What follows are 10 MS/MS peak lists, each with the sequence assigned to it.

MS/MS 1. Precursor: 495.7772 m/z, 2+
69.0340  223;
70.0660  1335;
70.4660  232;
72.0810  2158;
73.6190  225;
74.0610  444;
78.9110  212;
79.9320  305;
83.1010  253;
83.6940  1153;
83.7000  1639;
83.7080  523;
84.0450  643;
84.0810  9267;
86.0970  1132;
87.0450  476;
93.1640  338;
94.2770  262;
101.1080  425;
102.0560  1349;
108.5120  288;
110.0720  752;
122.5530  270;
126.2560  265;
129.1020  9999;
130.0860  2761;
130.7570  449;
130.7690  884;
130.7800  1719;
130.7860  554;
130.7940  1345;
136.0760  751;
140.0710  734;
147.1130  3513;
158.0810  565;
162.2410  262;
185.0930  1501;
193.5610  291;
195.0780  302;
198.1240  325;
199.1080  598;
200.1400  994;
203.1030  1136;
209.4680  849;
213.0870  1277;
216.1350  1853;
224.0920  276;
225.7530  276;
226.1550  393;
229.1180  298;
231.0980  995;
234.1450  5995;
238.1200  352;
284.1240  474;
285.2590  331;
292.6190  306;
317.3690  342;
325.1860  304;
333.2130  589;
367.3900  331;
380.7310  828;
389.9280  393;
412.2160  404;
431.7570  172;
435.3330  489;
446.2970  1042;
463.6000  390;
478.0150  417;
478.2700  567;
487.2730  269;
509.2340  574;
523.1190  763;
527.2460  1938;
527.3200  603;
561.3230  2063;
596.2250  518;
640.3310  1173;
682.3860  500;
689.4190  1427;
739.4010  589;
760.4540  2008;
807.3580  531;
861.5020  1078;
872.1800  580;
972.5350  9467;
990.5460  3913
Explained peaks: y1 +K (147.1130) | y2 +S (234.1450) | y3 +V (333.2130) | y4 +L (446.2970) | y5 +D (561.3230) | y6 +K (689.4190) | y7 +A (760.4540) | y7^2 (380.7310) | y8 +T (861.5020) | b2 +ET (231.0980) | y1-H2O (129.1020) | y1-NH3 (130.0860) | y2-H2O (216.1350) | b2-H2O (213.0870) | b3-H2O (284.1240) | b4-H2O (412.2160) | b5-H2O (527.2460) | b6-H2O (640.3310) | b7-H2O (739.4010) | a1 (102.0560) | a2 (203.1030) | precursor (990.5460) | imm. V (72.0810) | imm. T (74.0610) | imm. E-H2O (84.0450) | imm. K-NH3 (84.0810) | imm. L/I (86.0970) | imm. K (101.1080)
Candidates, best first:
1. ETAKDLVSK 0.99
Protein: Ribosomal protein S6 kinase alpha-1 (RPS6KA1, Q15418)

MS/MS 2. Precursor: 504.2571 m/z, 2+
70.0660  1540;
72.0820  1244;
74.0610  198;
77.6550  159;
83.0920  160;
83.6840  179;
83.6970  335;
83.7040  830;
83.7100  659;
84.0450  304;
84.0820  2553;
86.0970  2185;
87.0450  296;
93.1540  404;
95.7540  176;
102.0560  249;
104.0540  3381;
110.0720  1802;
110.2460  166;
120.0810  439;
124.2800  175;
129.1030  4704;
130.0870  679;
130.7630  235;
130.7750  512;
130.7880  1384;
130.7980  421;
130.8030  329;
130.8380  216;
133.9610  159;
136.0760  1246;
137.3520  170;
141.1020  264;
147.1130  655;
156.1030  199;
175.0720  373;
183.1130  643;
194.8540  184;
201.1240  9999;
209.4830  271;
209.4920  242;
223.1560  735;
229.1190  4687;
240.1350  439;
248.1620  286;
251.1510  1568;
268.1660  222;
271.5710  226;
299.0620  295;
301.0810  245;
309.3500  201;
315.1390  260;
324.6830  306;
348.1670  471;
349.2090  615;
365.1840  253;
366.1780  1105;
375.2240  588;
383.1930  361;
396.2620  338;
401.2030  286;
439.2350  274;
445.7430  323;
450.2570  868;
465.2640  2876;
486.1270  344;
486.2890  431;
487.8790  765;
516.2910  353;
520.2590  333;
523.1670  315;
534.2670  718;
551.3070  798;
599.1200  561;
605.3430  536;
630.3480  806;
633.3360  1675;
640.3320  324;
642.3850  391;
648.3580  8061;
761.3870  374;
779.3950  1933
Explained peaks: y1 +K (147.1130) | y2 +T (248.1620) | y3 +T (349.2090) | y4 +T (450.2570) | y5 +T (551.3070) | y6 +P (648.3580) | y6^2 (324.6830) | y7 +M (779.3950) | b2 +DI (229.1190) | y1-H2O (129.1030) | y1-NH3 (130.0870) | y6-H2O (630.3480) | y7-H2O (761.3870) | a2 (201.1240) | int PTTT (401.2030) | imm. P (70.0660) | imm. T (74.0610) | imm. K-NH3 (84.0820) | imm. L/I (86.0970) | imm. M (104.0540)
Candidates, best first:
1. DIMPTTTTK 0.99
Protein: Stonin-2 (STON2, Q8WXE9)

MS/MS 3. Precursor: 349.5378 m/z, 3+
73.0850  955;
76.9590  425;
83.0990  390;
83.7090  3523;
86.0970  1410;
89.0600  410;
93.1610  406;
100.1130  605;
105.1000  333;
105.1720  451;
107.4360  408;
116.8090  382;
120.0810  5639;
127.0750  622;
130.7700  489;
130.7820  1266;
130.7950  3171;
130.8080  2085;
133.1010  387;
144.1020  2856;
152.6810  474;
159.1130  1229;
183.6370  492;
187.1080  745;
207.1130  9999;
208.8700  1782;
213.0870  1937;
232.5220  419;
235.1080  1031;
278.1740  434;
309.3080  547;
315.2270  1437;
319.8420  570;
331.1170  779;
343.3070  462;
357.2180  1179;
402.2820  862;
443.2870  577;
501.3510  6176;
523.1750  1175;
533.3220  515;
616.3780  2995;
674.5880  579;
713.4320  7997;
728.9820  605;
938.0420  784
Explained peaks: y3 +RKV (402.2820) | y4 +V (501.3510) | y5 +D (616.3780) | y6 +P (713.4320) | y6^2 (357.2180) | b2 +VS (187.1080) | a2 (159.1130) | imm. F (120.0810)
Candidates, best first:
1. VSFPDVRKV 0.99
Protein: Neuronal growth regulator 1 (NEGR1, Q7Z3B1)

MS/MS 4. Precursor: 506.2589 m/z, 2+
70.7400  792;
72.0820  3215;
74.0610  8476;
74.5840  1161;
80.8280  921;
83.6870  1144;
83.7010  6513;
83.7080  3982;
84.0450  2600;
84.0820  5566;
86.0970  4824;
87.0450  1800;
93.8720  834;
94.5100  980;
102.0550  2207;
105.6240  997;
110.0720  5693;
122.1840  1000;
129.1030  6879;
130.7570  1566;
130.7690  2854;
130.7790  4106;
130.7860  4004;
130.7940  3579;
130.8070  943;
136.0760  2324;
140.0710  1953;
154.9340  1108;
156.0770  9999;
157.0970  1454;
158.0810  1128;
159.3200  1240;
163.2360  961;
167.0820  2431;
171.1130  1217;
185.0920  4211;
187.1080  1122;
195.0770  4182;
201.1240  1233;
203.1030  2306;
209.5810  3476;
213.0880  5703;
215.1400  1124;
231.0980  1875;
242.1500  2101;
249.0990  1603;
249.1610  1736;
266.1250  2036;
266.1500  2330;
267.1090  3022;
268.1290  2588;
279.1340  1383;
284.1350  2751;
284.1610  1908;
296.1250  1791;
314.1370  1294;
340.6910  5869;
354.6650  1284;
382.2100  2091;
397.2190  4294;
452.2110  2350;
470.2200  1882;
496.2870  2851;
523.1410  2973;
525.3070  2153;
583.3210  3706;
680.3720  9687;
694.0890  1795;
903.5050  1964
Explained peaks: y1 +H (156.0770) | y2 +Q (284.1350) | y3 +I (397.2190) | y4 +V (496.2870) | y5 +S (583.3210) | y6 +P (680.3720) | y6^2 (340.6910) | b2 +ET (231.0980) | y2-H2O (266.1250) | y2-NH3 (267.1090) | y7-H2O^2 (382.2100) | b2-H2O (213.0880) | b3-H2O (314.1370) | a1 (102.0550) | a2 (203.1030) | int PSV-H2O (266.1500) | int PSV (284.1610) | int PSVIQ (525.3070) | imm. V (72.0820) | imm. T (74.0610) | imm. E-H2O (84.0450) | imm. L/I (86.0970) | imm. H (110.0720)
Candidates, best first:
1. ETTPSVIQH 0.99
Protein: BCL-6 corepressor (BCOR, Q6W2J9)

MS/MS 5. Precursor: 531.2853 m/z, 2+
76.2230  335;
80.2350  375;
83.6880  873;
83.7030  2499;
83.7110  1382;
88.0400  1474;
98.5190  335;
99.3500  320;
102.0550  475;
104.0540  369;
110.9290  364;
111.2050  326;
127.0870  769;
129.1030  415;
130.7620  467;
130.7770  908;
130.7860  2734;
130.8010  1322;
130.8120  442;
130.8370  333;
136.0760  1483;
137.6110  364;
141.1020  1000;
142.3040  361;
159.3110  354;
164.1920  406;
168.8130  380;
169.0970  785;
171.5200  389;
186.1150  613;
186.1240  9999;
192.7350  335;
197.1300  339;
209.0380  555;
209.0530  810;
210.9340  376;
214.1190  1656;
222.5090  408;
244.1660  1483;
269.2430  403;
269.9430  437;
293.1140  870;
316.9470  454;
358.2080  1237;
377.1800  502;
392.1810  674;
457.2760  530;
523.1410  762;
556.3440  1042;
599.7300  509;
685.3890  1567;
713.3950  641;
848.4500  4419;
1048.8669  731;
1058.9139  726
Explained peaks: y2 +PK (244.1660) | y3 +N (358.2080) | y4 +V (457.2760) | y5 +V (556.3440) | y6 +E (685.3890) | y7 +Y (848.4500) | b2 +NV (214.1190) | b3 +Y (377.1800) | y1-H2O (129.1030) | a2 (186.1240) | int YE (293.1140) | int VYE (392.1810) | imm. E (102.0550) | imm. Y (136.0760)
Candidates, best first:
1. NVYEVVNPK 0.99
Protein: Copine-8 (CPNE8, Q86YQ8)

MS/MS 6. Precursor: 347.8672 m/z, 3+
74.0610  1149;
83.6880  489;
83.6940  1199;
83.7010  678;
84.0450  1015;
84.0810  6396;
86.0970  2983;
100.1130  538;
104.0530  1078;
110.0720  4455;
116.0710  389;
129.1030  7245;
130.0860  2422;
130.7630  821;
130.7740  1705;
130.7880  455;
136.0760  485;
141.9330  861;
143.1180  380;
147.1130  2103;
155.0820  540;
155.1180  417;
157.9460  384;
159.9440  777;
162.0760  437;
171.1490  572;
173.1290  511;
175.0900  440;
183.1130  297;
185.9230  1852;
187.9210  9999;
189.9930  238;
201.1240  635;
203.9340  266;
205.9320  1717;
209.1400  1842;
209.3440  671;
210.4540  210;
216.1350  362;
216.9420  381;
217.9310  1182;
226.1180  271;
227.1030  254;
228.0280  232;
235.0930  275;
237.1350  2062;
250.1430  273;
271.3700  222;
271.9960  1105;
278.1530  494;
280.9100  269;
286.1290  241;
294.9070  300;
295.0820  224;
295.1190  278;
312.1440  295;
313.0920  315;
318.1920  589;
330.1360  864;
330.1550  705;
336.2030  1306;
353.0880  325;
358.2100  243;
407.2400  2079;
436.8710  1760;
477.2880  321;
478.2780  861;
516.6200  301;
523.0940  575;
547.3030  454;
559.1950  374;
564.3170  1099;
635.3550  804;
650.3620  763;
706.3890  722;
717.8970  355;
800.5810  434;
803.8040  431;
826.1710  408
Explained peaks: y1 +K (147.1130) | y1^2 (74.0610) | y2 +M (278.1530) | y4 +KA (477.2880) | y5 +S (564.3170) | y6 +A (635.3550) | y7 +A (706.3890) | b2 +HV (237.1350) | b3 +V (336.2030) | b4 +A (407.2400) | b5 +A (478.2780) | y1-H2O (129.1030) | y1-NH3 (130.0860) | b3-H2O (318.1920) | b6-H2O (547.3030) | a2 (209.1400) | int AASK (358.2100) | imm. K-NH3 (84.0810) | imm. M (104.0530) | imm. H (110.0720)
Candidates, best first:
1. HVVAASKAMK 0.99

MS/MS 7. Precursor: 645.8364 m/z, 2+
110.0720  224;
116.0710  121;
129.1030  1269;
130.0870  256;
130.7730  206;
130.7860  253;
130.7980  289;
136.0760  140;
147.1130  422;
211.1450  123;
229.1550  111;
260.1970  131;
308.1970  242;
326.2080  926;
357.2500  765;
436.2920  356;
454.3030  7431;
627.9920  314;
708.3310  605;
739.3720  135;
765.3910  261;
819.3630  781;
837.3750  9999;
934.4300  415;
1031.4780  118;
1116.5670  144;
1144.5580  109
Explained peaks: y1 +K (147.1130) | y2 +L (260.1970) | y3 +P (357.2500) | y4 +P (454.3030) | b7 (837.3750) | b8 +P (934.4300) | b9 +P (1031.4780) | b10 +L (1144.5580) | y1-H2O (129.1030) | y1-NH3 (130.0870) | y4-H2O (436.2920) | b7-H2O (819.3630) | a10 (1116.5670) | int PL (211.1450) | int PPL (308.1970) | imm. Y (136.0760)
Candidates, best first:
1. EVRSYSDPPLK 0.90
Protein: Heterogeneous nuclear ribonucleoprotein F (HNRNPF, P52597)

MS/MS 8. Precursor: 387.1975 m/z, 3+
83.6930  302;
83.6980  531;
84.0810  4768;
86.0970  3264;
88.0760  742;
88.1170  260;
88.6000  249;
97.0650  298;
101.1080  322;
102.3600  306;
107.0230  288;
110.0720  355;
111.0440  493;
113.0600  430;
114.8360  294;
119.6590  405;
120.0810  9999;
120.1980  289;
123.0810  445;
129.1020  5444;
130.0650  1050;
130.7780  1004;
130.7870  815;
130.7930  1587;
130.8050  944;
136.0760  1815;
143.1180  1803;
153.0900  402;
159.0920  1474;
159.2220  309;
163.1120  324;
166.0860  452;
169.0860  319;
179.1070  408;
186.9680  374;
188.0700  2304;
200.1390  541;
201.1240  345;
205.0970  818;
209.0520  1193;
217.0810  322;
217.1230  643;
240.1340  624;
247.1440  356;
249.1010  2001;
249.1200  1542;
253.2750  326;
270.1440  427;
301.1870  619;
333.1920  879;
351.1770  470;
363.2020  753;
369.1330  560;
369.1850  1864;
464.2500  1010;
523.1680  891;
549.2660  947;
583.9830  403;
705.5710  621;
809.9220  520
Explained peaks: y1 +W (205.0970) | y2 +K (333.1920) | y4 +SE (549.2660) | b2 +KA (200.1390) | b3 +T (301.1870) | b4 +Y (464.2500) | a1 (101.1080) | imm. K-NH3 (84.0810) | imm. F (120.0810) | imm. Y (136.0760) | imm. W (159.0920)
Candidates, best first:
1. KATYFSEKW 0.99
Protein: COMM domain-containing protein 7 (COMMD7, Q86VX2)

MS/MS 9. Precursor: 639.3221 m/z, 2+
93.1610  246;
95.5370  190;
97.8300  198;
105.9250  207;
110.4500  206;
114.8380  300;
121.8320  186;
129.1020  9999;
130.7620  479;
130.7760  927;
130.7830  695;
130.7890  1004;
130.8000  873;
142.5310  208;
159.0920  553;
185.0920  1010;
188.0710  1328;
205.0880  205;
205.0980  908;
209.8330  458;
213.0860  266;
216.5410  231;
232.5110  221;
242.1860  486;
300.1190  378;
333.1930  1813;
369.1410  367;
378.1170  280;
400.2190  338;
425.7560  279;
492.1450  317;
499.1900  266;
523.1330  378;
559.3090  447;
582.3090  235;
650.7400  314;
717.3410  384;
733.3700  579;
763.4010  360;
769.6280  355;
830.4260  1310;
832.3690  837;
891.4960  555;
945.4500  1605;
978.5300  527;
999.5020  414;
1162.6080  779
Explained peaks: y1 +W (205.0980) | y2 +K (333.1930) | y6 (763.4010) | y7 +K (891.4960) | y8 +S (978.5300) | y10 +PS (1162.6080) | b2 +DP (213.0860) | b3 +S (300.1190) | b8 (832.3690) | b9 +I (945.4500) | b4-H2O (369.1410) | a2 (185.0920) | int PSSK (400.2190) | imm. W (159.0920)
Candidates, best first:
1. DPSSKSTEIKW 0.99
Protein: Protein SET (SET, Q01105)

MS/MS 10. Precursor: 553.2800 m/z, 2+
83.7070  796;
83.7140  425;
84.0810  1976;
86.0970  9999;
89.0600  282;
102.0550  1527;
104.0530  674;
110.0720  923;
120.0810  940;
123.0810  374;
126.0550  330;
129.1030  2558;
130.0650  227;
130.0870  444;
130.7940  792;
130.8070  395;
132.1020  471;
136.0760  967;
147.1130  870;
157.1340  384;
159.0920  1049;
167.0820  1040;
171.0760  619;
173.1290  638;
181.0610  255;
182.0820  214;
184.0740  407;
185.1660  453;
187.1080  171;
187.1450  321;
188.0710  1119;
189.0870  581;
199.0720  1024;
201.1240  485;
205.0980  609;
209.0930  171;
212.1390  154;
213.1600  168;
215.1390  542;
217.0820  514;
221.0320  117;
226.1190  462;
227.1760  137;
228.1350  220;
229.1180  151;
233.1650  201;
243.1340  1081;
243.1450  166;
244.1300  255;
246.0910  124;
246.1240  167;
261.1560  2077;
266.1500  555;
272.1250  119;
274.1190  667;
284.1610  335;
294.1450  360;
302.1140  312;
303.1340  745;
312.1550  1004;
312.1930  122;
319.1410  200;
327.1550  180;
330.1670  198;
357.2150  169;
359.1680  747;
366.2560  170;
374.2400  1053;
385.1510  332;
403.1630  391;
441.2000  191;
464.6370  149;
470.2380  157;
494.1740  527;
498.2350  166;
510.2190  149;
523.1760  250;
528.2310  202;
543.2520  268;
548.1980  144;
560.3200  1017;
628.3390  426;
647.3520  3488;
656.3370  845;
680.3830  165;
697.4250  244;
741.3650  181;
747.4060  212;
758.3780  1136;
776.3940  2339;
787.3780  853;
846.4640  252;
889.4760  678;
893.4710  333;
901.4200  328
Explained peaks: y1 +K (147.1130) | y2 +N (261.1560) | y3 +L (374.2400) | y4 +W (560.3200) | y5 +S (647.3520) | y6 +E (776.3940) | y7 +L (889.4760) | b2 +ES (217.0820) | b3 +L (330.1670) | y1-H2O (129.1030) | y1-NH3 (130.0870) | y2-H2O (243.1450) | y2-NH3 (244.1300) | y3-NH3 (357.2150) | y6-H2O (758.3780) | b2-H2O (199.0720) | b3-H2O (312.1550) | b4-H2O (441.2000) | b5-H2O (528.2310) | a1 (102.0550) | a2 (189.0870) | int SL-CO (173.1290) | int SL (201.1240) | int LE-CO (215.1390) | int LN (228.1350) | int LE (243.1340) | int SW-CO (246.1240) | int SW (274.1190) | int ESW-H2O (385.1510) | int ESW (403.1630) | imm. K-NH3 (84.0810) | imm. L/I (86.0970) | imm. W (159.0920)
Candidates, best first:
1. ESLESWLNK 0.99
Protein: ADP-ribosylation factor-binding protein GGA3 (GGA3, Q9NZ52)

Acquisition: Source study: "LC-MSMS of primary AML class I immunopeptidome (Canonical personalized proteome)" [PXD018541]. Sample from Homo sapiens. These peptides were analyzed without prior protease digestion. Spectrometer: Q Exactive HF.